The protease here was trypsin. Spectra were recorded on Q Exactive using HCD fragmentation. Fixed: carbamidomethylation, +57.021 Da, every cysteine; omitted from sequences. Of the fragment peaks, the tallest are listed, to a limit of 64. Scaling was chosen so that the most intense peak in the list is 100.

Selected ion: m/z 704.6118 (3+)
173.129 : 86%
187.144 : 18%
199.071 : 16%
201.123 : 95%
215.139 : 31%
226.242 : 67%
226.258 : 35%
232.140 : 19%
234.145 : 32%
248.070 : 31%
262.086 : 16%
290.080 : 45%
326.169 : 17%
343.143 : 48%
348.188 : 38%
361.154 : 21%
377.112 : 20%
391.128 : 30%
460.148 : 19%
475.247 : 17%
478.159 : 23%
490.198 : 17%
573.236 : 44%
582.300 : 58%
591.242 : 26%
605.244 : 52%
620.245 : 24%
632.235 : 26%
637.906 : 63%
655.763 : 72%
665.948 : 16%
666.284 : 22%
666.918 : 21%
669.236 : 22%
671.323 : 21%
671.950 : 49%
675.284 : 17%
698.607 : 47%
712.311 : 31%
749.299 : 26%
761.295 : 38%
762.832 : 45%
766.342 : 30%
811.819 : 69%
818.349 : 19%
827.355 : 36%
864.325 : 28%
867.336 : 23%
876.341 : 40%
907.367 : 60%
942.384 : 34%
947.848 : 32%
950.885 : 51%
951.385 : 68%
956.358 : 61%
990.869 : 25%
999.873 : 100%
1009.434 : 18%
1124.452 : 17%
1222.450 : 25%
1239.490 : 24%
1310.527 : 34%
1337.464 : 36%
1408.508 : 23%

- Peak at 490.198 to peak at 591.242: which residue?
  The gap amounts to 101.044; the matching residue is threonine (T) at residue mass 101.048.

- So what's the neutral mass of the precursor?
  2110.814 Da, the result of (m/z minus 1.00728) times 3.

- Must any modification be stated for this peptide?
  Yes, namely phosphorylation on S13.

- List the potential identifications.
  ISCETLADDNEDS[Phospho]PHNSK (near certain)

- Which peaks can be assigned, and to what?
  173.13 = a2, 187.14 = internal TL-CO, 201.12 = b2, 215.14 = internal TL, 234.15 = y2, 248.07 = internal SC, 262.09 = internal CE-CO, 290.08 = internal CE, 343.14 = b3-H2O, 348.19 = y3, 361.15 = b3, 377.11 = internal SCE, 391.13 = internal CET, 478.16 = internal SCET, 490.20 = b4, 573.24 = b5-H2O, 582.30 = y5, 591.24 = b5, 620.25 = y11-H3PO4^2, 637.91 = y16^3, 655.76 = y12-H3PO4^2, 666.92 = y17^3, 669.24 = y11^2, 671.95 = precursor-H3PO4^3, 698.61 = precursor-H2O^3, 712.31 = y13-H3PO4^2, 749.30 = y6, 761.30 = y13^2, 762.83 = y14-H3PO4^2, 766.34 = y7-H3PO4, 811.82 = y14^2, 827.36 = y15-H3PO4^2, 864.33 = y7, 867.34 = y15-H2O^2, 876.34 = y15^2, 907.37 = y16-H3PO4^2, 947.85 = y16-NH3^2, 950.89 = y17-H3PO4^2, 951.39 = y17-H3PO4^2 iso1, 956.36 = y16^2, 990.87 = y17-H2O^2, 999.87 = y17^2, 1009.43 = y9-H3PO4, 1124.45 = y10-H3PO4, 1239.49 = y11-H3PO4, 1310.53 = y12-H3PO4, 1337.46 = y11, 1408.51 = y12